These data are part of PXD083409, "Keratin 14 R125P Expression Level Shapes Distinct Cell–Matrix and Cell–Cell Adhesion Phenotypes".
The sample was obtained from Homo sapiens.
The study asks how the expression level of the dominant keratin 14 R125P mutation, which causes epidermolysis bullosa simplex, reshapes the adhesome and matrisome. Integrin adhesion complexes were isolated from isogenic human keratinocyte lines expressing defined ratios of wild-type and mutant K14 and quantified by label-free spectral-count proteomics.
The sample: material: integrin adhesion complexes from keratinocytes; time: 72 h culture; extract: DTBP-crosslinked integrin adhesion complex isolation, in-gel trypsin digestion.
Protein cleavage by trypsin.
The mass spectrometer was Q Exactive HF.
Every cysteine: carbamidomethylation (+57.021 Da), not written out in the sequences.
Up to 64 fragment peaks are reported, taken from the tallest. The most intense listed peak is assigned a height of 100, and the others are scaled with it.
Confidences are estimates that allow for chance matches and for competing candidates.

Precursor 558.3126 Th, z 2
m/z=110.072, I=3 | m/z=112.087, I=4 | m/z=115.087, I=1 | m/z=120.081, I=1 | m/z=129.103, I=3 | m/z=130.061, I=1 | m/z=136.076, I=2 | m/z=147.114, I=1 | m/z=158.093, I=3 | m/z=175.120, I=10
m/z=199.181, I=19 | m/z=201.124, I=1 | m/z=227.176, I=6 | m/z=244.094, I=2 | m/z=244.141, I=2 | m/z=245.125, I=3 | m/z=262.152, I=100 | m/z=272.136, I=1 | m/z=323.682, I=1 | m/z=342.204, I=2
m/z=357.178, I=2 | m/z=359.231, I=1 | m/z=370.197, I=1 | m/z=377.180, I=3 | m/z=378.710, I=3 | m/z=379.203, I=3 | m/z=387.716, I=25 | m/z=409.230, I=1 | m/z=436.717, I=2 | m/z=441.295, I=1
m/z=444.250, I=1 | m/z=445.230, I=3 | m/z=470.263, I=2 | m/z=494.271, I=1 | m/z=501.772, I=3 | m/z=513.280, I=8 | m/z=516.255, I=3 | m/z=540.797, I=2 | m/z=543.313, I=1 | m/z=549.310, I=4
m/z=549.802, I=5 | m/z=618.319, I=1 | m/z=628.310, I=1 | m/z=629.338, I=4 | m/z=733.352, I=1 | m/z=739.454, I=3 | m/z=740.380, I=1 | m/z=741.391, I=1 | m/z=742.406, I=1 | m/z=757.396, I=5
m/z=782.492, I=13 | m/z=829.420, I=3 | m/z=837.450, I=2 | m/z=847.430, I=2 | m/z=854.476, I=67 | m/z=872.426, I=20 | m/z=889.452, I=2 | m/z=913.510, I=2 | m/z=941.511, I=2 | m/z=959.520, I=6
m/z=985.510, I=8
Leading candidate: LLDQLRDSR
ID confidence: near certain
Molecular formula: C46H82N16O16; Error: +1.1 ppm; Bonds covered: 7 of 8; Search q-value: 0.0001; From protein: Laminin subunit beta-3 (LAMB3, Q13751); Protein's organism: Homo sapiens; Precursor neutral mass: 1114.611 Da
Matched peaks:
112.087 immonium R-17
158.093 y1-17
175.120 y1
199.181 a2
227.176 b2
244.094 int. DQ
244.141 y2-18
245.125 y2-17
262.152 y2
272.136 int. RD
342.204 b3
357.178 int. LDQ
377.180 y3
378.710 y6-18^2
379.203 y6-17^2
387.716 y6^2
436.717 y7-17^2
445.230 y7^2
470.263 b4
501.772 y8^2
513.280 int. DQLR
516.255 y4-17
549.310 parent-18^2
549.802 parent-17^2
629.338 y5-17
739.454 b6
757.396 y6-17
837.450 b7-17
854.476 b7
872.426 y7-17
889.452 y7
913.510 a8
941.511 b8
985.510 y8-17